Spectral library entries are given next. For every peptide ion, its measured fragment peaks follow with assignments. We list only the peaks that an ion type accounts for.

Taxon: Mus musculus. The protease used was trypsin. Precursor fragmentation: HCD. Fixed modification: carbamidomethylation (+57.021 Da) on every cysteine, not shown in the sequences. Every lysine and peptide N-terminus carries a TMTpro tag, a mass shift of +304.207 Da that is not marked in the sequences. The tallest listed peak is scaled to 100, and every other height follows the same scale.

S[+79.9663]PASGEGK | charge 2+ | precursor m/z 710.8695
(305.214 | 6) [intact tag], (451.320 | 4) [y1], (472.213 | 2) [b1], (508.342 | 9) [y2], (542.326 | 2) [b3-H3PO4], (629.357 | 1) [b4-H3PO4], (637.384 | 2) [y3], (640.303 | 1) [b3], (661.882 | 100) [parent-H3PO4(2+)], (694.406 | 7) [y4],
(701.866 | 2) [parent-H2O(2+)], (763.428 | 1) [y5-H2O], (781.438 | 9) [y5], (815.423 | 3) [b6-H3PO4], (852.475 | 3) [y6], (872.444 | 1) [b7-H3PO4], (931.518 | 3) [y7-H2O], (949.528 | 28) [y7]
Confidence in the match: 99%